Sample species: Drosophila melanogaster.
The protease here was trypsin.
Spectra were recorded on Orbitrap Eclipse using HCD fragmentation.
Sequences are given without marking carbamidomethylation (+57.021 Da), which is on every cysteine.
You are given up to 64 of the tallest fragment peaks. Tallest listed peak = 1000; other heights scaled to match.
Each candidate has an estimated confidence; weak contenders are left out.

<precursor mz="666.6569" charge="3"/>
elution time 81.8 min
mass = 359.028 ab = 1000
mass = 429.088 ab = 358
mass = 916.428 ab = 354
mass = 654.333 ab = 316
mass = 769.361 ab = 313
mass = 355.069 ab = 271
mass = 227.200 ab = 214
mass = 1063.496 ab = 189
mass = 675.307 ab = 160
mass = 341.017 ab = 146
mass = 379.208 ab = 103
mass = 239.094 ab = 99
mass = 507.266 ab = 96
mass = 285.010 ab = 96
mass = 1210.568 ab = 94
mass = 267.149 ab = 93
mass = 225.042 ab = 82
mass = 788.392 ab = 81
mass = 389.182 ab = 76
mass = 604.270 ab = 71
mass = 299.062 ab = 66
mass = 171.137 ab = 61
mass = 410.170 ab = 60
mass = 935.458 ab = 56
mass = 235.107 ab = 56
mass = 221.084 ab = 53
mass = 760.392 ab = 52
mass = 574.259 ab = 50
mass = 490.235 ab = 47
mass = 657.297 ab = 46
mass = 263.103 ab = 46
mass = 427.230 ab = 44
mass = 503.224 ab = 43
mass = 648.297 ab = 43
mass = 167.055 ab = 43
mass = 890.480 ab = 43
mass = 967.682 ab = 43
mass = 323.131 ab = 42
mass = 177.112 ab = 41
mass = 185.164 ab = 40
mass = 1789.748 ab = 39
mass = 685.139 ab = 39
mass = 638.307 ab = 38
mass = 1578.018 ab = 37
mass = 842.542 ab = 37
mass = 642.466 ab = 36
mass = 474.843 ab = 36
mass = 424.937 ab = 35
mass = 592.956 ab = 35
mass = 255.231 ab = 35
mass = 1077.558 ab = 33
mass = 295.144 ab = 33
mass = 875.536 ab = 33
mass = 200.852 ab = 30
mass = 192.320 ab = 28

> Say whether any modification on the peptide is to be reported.
No, none.

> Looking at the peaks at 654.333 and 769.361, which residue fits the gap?
The match is aspartate (D): gap 115.028, residue mass 115.027.

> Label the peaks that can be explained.
379.208 = y3 | 389.182 = internal-PYQ | 410.170 = internal-FFD | 427.230 = internal-QNAL | 503.224 = internal-PYQN | 507.266 = y4 | 574.259 = internal-PYQNA | 604.270 = b5 | 654.333 = y5 | 657.297 = b6-H2O | 675.307 = b6 | 760.392 = a7 | 769.361 = y6 | 788.392 = b7 | 916.428 = y7 | 935.458 = b8 | 1063.496 = y8 | 1210.568 = y9

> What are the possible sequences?
TPYQNALFFFDFQFGR - 99%

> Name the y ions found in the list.
y3, y4, y5, y6, y7, y8 and y9.